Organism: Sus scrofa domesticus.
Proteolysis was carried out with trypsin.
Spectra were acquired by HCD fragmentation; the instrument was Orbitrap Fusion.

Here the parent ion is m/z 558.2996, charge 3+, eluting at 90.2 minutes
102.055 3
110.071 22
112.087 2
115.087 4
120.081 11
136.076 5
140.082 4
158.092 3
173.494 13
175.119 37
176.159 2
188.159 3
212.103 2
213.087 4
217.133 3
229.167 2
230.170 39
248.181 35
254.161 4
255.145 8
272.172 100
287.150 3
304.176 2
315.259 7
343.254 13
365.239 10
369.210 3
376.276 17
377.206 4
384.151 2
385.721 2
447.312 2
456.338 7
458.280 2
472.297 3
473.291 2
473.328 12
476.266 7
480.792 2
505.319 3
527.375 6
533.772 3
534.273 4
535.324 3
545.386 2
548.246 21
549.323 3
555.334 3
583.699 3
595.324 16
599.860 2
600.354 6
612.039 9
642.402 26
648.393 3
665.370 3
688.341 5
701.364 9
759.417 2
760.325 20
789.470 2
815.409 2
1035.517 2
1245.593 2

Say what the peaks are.
Imm-E at 102.055, Imm-R-NH3 at 112.087, Imm-F at 120.081, y(1)-NH3 at 158.092, y(1) at 175.119, internal DP at 213.087, whole tag at 230.170, y(2)-H2O at 254.161, y(2)-NH3 at 255.145, y(2) at 272.172, internal FR at 304.176, a(1) at 315.259, b(1) at 343.254, b(2) at 456.338, b(6)^2 at 473.291, b(3) at 527.375, internal DFRE at 548.246, b(8)^2 at 595.324, b(4) at 642.402, b(10)^2 at 701.364, b(5) at 789.470

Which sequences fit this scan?
(tmt)-LIADFREDPDPR
Match confidence: very strong

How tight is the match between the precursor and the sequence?
The error is -0.8 ppm, given a calculated m/z of 558.3001.